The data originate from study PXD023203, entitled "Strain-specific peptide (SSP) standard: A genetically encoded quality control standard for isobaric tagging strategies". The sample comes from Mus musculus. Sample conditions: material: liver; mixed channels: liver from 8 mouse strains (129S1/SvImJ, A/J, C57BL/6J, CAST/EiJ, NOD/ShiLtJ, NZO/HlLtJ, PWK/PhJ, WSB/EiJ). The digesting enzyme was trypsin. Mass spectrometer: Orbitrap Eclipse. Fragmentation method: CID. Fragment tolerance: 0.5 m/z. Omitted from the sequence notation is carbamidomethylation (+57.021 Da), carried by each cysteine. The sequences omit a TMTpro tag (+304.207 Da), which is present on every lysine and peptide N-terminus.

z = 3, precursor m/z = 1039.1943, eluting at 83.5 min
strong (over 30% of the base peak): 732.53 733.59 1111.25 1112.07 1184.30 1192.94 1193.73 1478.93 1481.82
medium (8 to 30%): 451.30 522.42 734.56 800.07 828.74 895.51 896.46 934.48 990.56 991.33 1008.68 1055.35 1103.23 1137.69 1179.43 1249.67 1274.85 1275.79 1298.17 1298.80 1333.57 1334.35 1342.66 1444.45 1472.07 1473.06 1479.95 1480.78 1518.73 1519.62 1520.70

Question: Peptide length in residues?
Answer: 21 residues.

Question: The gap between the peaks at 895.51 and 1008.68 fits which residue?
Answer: The spacing comes out at 113.17. That corresponds to leucine or isoleucine (L/I), residue mass 113.08.

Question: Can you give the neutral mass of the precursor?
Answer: The neutral mass is 3114.561 Da, from (m/z − 1.00728) × 3.

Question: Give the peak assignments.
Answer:
y1 +K	451.30
y2 +A	522.42
y4 +PI	732.53
y5 +Y	895.51
y6 +L	1008.68
y7 +E	1137.69
y8 +H	1274.85
y13²⁺	934.48
y14²⁺ +N	991.33
y16²⁺ +SH	1103.23
b8	1249.67
b11 +GPD	1518.73
b12²⁺ +H	828.74
b16²⁺	1111.25
b17²⁺ +Y	1192.94
y4 13C	733.59
y5 13C	896.46

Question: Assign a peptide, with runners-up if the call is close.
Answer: EWGYASHNGPDHWHELYPIAK
Assignment confidence: 99%

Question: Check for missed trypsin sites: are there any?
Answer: None were missed.

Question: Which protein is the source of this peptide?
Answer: Carbonic anhydrase 3 (Ca3, P16015), residues 4 to 24.